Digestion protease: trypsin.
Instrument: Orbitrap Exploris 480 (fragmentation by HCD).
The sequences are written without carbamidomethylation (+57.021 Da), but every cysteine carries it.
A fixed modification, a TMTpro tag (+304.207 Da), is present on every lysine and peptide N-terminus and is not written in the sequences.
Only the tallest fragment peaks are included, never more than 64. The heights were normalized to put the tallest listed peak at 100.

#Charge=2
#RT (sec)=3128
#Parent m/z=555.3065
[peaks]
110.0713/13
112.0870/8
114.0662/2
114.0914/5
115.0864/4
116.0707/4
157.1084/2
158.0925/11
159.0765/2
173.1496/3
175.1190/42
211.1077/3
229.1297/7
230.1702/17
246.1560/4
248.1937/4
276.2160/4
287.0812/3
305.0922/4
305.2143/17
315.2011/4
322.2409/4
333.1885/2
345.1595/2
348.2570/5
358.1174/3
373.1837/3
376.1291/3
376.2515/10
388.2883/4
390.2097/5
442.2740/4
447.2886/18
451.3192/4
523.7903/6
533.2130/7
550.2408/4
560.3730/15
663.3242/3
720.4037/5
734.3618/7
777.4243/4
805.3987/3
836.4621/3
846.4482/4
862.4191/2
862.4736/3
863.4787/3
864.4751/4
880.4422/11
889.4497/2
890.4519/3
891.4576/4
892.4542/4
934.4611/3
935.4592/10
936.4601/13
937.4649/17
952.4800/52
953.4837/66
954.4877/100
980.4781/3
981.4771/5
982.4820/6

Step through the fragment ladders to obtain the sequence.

The precursor is at m/z 555.3065, its charge is 2+, and its neutral mass is 1108.598 Da.

y series, read from the C-terminus, starting from water plus a proton (19.018):
y1 175.1190: +156.1012 = R
y2 246.1560: +71.0370 = A
y3 333.1885: +87.0325 = S
y4 390.2097: +57.0212 = G
y5 550.2408: +160.0311 = C(+57.02)
y6 663.3242: +113.0834 = L/I
y7 734.3618: +71.0376 = A
From the final y ion to the full peptide (MH+): 375.24 = A with the terminal +304.21

For the b series, read from the N-terminus and start from a proton (1.007):
b1 376.2515: +375.2442 = A with the terminal +304.21
b2 447.2886: +71.0371 = A
b3 560.3730: +113.0844 = L/I
b4 720.4037: +160.0307 = C(+57.02)
b5 777.4243: +57.0206 = G
Last b ion to whole peptide (MH+, less water): 314.17 = a gap that this step does not resolve

The matching peptide is AALCGSAR; 1108.598 Da is its calculated mass. Note that the steps do not separate L from I.

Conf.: 99%
Interpreted peaks: y(1) at 175.1190, b(2) at 447.2886, whole tag at 305.2143, b(3) at 560.3730, y(1)-NH3 at 158.0925, b(1) at 376.2515, imm R-NH3 at 112.0870, y(5)-NH3 at 533.2130, y(2)-NH3 at 229.1297, y(7) at 734.3618, y(4) at 390.2097, a(1) at 348.2570, b(4) at 720.4037, y(2) at 246.1560, internal CGS at 305.0922, y(5) at 550.2408, b(6)-H2O at 846.4482, b(5) at 777.4243, y(4)-NH3 at 373.1837, internal CGS-H2O at 287.0812, internal CGSA at 376.1291, y(6) at 663.3242, y(1)-H2O at 157.1084, y(3) at 333.1885, internal ALC at 345.1595